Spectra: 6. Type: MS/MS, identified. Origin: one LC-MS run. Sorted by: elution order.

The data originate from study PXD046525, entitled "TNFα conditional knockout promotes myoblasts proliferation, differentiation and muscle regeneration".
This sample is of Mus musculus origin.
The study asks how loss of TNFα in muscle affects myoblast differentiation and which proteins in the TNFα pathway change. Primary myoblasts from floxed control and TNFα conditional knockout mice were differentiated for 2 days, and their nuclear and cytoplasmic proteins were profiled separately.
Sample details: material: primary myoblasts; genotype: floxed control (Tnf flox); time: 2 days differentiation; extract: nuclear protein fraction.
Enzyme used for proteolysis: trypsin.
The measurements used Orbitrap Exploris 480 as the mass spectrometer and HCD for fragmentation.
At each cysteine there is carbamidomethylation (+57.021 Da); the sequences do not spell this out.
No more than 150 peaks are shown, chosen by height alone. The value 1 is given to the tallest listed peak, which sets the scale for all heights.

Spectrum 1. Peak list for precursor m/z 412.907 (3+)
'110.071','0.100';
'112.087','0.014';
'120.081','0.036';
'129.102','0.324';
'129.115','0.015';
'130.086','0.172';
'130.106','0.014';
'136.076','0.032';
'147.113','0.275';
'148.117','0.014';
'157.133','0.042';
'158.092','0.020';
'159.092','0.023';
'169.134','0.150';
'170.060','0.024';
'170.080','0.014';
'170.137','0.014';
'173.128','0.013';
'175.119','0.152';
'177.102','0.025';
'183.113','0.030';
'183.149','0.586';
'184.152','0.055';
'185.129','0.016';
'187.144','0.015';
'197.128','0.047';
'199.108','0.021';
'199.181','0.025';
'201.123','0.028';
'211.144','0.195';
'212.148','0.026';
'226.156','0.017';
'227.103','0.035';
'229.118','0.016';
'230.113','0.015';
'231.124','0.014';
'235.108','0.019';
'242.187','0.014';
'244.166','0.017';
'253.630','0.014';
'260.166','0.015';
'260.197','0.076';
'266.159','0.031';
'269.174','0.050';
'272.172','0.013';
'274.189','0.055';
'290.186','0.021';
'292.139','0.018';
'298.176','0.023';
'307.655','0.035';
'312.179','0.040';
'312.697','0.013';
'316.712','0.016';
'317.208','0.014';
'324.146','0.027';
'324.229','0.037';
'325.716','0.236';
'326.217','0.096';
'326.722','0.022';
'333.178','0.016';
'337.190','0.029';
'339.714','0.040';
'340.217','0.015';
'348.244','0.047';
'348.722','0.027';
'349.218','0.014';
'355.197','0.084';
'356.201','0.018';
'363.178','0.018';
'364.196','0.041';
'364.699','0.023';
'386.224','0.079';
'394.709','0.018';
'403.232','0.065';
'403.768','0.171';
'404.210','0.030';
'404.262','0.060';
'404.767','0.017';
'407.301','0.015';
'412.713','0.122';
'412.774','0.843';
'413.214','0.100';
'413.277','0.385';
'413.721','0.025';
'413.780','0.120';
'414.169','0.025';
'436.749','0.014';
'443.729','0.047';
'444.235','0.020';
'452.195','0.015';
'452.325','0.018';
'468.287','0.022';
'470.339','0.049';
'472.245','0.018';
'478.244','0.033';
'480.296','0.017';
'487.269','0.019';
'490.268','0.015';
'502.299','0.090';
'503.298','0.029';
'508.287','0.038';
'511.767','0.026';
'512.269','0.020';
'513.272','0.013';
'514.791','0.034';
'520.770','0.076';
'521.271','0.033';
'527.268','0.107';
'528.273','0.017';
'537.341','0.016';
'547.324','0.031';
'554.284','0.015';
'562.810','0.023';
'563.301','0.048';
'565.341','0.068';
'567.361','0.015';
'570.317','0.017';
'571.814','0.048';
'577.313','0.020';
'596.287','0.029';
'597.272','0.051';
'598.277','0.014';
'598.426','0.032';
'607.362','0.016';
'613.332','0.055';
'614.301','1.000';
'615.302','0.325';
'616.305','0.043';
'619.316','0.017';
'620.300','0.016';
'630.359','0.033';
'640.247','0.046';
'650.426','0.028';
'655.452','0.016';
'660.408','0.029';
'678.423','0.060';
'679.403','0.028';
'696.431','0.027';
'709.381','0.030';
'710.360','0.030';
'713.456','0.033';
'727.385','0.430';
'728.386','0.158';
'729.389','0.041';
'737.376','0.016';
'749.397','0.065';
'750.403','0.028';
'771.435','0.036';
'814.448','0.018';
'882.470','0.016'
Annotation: 175.12 y1 +R; 274.19 y2 +V; 403.23 y3 +E; 502.30 y4 +V; 630.36 y5 +Q; 266.16 b2 +KH; 508.29 b4 +LE; 607.36 b5 +V; 158.09 y1-NH3; 613.33 y5-NH3; 480.30 a4; 110.07 imm(H); 112.09 imm(R-NH3); 129.12 imm(R); 503.30 y4 isotope
Best candidate: KHLEVQVEVR
P(correct): 0.90
Theoretical neutral mass: 1235.6986 Da

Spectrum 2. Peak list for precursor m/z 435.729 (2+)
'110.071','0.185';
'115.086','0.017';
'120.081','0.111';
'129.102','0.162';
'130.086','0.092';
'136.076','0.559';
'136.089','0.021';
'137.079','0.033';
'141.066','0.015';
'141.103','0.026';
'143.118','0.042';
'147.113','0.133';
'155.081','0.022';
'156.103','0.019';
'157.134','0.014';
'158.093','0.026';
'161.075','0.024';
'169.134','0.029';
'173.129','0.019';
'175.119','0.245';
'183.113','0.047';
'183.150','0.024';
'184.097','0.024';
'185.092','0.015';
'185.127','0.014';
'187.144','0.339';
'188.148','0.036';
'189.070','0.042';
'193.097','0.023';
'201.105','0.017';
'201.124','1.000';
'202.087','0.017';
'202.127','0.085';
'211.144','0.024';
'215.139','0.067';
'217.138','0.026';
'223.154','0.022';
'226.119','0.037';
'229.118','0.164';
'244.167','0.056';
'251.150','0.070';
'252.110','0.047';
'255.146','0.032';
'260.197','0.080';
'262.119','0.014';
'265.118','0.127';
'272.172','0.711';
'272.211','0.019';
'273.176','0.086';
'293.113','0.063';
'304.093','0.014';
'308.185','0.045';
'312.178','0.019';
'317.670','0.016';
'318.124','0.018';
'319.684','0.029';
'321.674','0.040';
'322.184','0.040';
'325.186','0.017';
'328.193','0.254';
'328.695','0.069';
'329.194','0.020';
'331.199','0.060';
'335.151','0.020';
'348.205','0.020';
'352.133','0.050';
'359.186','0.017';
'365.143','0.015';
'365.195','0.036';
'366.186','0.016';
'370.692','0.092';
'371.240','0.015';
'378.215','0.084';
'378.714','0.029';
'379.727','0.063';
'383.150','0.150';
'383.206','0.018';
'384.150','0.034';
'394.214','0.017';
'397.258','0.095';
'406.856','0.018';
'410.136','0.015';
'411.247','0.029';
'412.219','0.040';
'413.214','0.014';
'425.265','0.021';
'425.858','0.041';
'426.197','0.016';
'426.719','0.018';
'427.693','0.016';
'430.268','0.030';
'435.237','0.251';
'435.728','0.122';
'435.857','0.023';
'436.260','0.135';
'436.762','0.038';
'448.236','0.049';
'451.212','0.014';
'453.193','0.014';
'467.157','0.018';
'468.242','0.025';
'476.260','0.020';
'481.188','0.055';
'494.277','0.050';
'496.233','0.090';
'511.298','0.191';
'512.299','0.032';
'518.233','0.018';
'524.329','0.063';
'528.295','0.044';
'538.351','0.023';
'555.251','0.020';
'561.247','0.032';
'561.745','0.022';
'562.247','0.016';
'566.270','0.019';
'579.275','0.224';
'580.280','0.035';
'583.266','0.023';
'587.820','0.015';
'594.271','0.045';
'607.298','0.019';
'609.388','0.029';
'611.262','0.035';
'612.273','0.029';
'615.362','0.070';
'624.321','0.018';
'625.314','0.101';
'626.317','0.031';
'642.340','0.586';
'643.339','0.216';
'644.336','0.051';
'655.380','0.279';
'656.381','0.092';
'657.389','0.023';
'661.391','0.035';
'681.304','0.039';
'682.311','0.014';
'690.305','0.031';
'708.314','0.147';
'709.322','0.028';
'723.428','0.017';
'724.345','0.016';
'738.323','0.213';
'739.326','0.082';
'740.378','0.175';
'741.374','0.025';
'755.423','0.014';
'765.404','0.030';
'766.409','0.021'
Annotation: 147.11 y1 +K; 260.20 y2 +L; 397.26 y3 +H; 511.30 y4 +N; 642.34 y5 +M; 321.67 y5²⁺; 755.42 y6 +L; 378.22 y6²⁺; 229.12 b2 +DL; 611.26 b5 +MNH; 724.35 b6 +L; 129.10 y1-H2O; 130.09 y1-NH3; 494.28 y4-NH3; 625.31 y5-NH3; 201.12 a2; 583.27 a5; 426.72 parent-H2O²⁺; 435.73 parent²⁺; 365.20 int(NHL); 383.15 int(MNH); 496.23 int(LMNH); 110.07 imm(H); 202.13 a2 isotope; 378.71 y6²⁺ isotope; 384.15 int(MNH) isotope; 512.30 y4 isotope; 626.32 y5-NH3 isotope; 643.34 y5 isotope
Best candidate: DLMNHLK
P(correct): 0.99
Theoretical neutral mass: 869.4429 Da

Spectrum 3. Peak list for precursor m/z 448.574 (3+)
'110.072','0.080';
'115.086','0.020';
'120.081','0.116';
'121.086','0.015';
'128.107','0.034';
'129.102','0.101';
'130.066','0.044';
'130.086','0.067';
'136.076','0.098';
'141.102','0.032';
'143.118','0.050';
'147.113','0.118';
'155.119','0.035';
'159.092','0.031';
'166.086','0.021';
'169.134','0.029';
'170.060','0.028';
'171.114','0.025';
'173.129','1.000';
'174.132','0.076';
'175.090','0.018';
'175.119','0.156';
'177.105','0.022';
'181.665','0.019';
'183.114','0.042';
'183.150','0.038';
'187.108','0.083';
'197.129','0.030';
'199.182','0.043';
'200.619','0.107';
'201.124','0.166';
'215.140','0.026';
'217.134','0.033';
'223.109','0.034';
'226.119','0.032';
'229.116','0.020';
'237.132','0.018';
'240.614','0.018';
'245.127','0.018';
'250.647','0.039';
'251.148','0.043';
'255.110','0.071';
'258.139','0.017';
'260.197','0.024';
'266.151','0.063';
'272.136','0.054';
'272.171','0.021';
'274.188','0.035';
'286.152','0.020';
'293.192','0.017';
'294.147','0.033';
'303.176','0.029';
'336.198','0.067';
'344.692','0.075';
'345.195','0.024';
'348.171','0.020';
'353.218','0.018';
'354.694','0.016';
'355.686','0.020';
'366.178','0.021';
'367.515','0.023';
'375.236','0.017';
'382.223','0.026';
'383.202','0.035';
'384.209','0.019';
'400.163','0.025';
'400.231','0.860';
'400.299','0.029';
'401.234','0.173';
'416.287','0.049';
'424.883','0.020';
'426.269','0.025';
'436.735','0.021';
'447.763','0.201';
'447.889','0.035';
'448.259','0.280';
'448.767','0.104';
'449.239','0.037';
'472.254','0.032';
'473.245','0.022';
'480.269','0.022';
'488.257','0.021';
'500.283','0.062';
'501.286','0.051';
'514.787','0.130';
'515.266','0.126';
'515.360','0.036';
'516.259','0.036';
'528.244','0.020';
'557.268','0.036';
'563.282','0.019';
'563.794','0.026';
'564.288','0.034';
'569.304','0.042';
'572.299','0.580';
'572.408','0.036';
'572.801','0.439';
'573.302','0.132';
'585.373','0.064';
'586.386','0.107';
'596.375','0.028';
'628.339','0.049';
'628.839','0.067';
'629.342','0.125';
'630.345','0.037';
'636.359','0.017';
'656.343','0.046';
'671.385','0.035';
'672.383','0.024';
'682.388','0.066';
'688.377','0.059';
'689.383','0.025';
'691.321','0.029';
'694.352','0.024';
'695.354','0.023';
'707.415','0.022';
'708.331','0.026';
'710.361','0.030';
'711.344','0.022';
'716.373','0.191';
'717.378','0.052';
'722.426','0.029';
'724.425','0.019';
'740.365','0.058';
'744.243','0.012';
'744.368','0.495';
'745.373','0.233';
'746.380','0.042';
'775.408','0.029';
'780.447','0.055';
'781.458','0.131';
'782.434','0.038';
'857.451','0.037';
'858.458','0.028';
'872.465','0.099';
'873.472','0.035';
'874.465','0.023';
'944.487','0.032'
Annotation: 175.12 y1 +R; 303.18 y2 +Q; 400.23 y3 +P; 200.62 y3²⁺; 628.34 y5 +ID; 775.41 y6 +F; 872.47 y7 +P; 436.74 y7²⁺; 514.79 y8²⁺ +R; 572.30 y9²⁺ +D; 628.84 y10²⁺ +I; 201.12 b2 +SI; 472.25 b4 +DR; 569.30 b5 +P; 716.37 b6 +F; 944.49 b8 +ID; 286.15 y2-NH3; 382.22 y3-H2O; 383.20 y3-NH3; 563.79 y9-NH3²⁺; 183.11 b2-H2O; 173.13 a2; 688.38 a6; 217.13 int(PF-CO); 226.12 int(PQ); 229.12 int(ID); 245.13 int(PF); 272.14 int(DR); 516.26 int(DRPF); 120.08 imm(F); 121.09 imm(F) isotope; 174.13 a2 isotope; 384.21 y3-NH3 isotope; 401.23 y3 isotope; 572.80 y9²⁺ isotope; 573.30 y9²⁺ 2nd isotope; 689.38 a6 isotope; 717.38 b6 isotope; 873.47 y7 isotope
Best candidate: SIDRPFIDPQR
P(correct): 0.99
Theoretical neutral mass: 1342.6993 Da

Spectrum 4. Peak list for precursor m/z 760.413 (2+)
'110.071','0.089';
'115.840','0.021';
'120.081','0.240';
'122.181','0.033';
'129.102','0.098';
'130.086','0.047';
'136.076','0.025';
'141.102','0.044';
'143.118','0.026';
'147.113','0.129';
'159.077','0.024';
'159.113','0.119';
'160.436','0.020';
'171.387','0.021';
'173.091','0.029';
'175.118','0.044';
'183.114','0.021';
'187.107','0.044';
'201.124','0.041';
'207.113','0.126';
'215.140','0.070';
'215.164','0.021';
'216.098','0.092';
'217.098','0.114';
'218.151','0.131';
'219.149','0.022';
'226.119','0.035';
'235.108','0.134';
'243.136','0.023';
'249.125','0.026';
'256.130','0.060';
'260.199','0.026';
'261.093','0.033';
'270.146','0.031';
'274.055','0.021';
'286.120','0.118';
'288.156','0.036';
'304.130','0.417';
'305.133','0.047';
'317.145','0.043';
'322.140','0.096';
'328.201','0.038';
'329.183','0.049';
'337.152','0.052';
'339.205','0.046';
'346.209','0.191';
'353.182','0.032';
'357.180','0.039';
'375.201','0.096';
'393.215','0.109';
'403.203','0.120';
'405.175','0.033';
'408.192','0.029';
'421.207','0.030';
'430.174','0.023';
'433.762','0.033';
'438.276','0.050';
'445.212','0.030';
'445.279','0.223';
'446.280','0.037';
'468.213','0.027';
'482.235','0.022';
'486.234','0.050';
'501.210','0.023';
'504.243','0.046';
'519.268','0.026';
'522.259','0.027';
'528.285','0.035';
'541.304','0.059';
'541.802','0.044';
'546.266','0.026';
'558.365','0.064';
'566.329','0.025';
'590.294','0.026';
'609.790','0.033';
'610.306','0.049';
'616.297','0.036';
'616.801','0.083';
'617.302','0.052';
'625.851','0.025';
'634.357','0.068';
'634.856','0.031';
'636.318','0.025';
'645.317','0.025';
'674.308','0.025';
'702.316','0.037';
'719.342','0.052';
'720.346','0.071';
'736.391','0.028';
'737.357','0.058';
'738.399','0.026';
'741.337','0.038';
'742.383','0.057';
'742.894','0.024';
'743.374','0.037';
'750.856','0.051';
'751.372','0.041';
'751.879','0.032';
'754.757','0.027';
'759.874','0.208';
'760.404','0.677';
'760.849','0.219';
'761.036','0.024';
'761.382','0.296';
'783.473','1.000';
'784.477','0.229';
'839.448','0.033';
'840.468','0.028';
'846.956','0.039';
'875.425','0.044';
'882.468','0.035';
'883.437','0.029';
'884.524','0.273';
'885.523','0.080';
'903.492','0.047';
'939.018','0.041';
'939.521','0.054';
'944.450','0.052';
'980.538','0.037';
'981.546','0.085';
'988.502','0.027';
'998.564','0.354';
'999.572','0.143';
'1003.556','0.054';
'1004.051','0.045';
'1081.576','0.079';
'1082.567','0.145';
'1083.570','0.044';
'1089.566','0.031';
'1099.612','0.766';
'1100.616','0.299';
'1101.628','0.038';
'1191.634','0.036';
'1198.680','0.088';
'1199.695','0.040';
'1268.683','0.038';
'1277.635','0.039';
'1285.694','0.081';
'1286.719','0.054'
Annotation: 147.11 y1 +K; 218.15 y2 +A; 346.21 y3 +Q; 445.28 y4 +V; 558.37 y5 +I; 783.47 y7 +PQ; 884.52 y8 +T; 998.56 y9 +N; 1099.61 y10 +T; 1198.68 y11 +V; 1285.69 y12 +S; 235.11 b2 +FS; 322.14 b3 +S; 421.21 b4 +V; 522.26 b5 +T; 737.36 b7 +NT; 129.10 y1-H2O; 130.09 y1-NH3; 201.12 y2-NH3; 328.20 y3-H2O; 329.18 y3-NH3; 433.76 y8-H2O²⁺; 981.55 y9-NH3; 541.30 y10-H2O²⁺; 1268.68 y12-NH3; 634.36 y12-H2O²⁺; 217.10 b2-H2O; 304.13 b3-H2O; 403.20 b4-H2O; 504.24 b5-H2O; 719.34 b7-H2O; 944.45 b9-H2O; 207.11 a2; 393.22 a4; 159.11 int(SV-CO); 187.11 int(SV); 216.10 int(TN); 226.12 int(PQ); 270.15 int(SVT-H2O); 288.16 int(SVT); 317.15 int(TNT); 339.21 int(PQI); 566.33 int(PQIVQ); 120.08 imm(F); 305.13 b3-H2O isotope; 446.28 y4 isotope; 541.80 y10-H2O²⁺ isotope; 634.86 y12-H2O²⁺ isotope; 784.48 y7 isotope; 885.52 y8 isotope; 999.57 y9 isotope; 1100.62 y10 isotope; 1101.63 y10 2nd isotope
Best candidate: FSSVTNTPQIVQAK
P(correct): 0.99
Theoretical neutral mass: 1518.8042 Da

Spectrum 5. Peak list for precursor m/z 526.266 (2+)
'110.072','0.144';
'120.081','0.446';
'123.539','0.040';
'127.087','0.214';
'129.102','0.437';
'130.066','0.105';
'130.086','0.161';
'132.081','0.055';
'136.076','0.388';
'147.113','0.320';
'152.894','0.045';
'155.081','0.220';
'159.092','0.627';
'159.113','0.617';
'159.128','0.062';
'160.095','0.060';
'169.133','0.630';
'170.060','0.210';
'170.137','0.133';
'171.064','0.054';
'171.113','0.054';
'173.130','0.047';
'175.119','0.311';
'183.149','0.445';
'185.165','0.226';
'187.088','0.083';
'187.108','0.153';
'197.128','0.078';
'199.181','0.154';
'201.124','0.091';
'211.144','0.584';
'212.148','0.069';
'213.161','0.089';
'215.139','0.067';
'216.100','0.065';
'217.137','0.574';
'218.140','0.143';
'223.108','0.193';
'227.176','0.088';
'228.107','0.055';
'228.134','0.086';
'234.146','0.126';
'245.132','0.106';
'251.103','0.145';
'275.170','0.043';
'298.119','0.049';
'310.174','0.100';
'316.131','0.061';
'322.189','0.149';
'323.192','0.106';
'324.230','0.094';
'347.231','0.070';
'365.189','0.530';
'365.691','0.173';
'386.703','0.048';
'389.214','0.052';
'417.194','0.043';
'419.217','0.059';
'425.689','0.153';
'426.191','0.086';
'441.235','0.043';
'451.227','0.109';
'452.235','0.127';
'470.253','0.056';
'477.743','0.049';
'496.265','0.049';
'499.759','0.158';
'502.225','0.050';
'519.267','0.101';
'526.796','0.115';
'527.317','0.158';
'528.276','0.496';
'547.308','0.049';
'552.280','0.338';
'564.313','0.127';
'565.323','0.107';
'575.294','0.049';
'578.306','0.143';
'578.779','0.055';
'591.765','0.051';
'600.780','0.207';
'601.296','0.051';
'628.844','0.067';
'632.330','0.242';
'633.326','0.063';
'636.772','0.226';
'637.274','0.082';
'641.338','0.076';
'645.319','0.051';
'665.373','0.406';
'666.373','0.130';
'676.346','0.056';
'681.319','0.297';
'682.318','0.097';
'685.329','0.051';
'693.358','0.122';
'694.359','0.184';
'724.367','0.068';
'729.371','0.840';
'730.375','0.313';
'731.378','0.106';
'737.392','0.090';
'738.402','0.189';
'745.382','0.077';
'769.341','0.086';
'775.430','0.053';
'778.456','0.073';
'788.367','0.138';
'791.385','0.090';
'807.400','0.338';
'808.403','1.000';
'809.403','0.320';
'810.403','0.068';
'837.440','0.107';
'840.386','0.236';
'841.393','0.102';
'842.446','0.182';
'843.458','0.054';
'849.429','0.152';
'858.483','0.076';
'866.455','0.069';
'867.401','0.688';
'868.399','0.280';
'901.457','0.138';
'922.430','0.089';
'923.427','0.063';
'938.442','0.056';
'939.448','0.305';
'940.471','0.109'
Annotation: 175.12 y1 +R; 322.19 y2 +F; 451.23 y3 +E; 564.31 y4 +I; 693.36 y5 +E; 807.40 y6 +N; 938.44 y7 +M; 245.13 b2 +LM; 601.30 b5 +NEI; 217.14 a2; 120.08 imm(F); 218.14 a2 isotope
Best candidate: LMNEIEFR
P(correct): 0.90
Theoretical neutral mass: 1050.5168 Da

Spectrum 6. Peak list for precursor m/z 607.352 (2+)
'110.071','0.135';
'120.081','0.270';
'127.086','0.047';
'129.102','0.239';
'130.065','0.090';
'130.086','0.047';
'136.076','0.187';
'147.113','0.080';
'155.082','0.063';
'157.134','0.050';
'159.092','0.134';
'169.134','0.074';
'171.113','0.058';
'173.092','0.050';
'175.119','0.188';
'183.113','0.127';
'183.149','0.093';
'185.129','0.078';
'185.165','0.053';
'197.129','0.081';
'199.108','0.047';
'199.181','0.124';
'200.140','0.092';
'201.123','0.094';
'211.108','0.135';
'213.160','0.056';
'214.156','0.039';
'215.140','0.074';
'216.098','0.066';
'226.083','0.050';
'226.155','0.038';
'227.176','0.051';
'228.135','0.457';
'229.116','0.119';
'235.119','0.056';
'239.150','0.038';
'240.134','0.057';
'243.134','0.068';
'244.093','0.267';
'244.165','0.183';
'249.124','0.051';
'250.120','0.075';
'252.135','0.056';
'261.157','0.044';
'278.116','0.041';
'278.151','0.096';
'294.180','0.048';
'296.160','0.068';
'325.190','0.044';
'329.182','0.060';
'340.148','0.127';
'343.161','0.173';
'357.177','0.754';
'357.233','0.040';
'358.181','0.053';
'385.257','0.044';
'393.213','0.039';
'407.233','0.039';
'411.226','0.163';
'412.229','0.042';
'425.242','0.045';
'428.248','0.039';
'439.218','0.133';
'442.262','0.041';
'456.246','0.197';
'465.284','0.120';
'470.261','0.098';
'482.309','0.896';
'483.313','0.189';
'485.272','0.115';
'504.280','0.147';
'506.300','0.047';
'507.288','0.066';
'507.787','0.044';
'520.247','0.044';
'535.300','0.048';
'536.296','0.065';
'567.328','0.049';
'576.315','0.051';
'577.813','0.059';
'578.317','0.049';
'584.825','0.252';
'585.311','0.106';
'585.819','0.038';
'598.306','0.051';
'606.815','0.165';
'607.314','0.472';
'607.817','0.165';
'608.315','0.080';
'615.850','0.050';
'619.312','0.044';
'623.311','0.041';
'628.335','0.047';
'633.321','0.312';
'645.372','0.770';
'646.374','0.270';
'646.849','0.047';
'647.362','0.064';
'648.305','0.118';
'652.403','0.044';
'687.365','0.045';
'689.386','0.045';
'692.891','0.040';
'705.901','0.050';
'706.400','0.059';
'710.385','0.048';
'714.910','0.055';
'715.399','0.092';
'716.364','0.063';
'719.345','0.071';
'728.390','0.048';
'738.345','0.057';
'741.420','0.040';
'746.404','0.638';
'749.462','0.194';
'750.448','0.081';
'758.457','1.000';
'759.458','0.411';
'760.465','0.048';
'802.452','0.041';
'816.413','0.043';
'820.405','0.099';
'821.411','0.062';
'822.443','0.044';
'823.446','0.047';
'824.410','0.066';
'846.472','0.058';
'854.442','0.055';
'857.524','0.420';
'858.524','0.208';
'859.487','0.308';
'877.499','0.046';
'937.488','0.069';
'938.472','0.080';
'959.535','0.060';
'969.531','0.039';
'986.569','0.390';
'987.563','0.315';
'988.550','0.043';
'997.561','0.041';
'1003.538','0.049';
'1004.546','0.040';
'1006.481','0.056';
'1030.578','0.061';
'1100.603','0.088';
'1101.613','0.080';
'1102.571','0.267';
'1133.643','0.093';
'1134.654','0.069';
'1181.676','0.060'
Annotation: 175.12 y1 +R; 385.26 y3 +PL; 482.31 y4 +P; 645.37 y5 +Y; 758.46 y6 +L; 857.52 y7 +V; 986.57 y8 +E; 1100.60 y9 +N; 228.14 b2 +LN; 357.18 b3 +E; 456.25 b4 +V; 465.28 y4-NH3; 485.27 y8-NH3²⁺; 211.11 b2-NH3; 340.15 b3-NH3; 439.22 b4-NH3; 200.14 a2; 329.18 a3; 428.25 a4; 185.17 int(VL-CO); 201.12 int(EV-CO); 213.16 int(VL); 216.10 int(NE-CO); 226.08 int(NE-H2O); 229.12 int(EV); 244.09 int(NE); 343.16 int(NEV); 136.08 imm(Y); 358.18 b3 isotope; 483.31 y4 isotope; 646.37 y5 isotope; 759.46 y6 isotope; 760.47 y6 2nd isotope; 858.52 y7 isotope; 1101.61 y9 isotope
Best candidate: LNEVLYPPLR
P(correct): 0.99
Theoretical neutral mass: 1212.6867 Da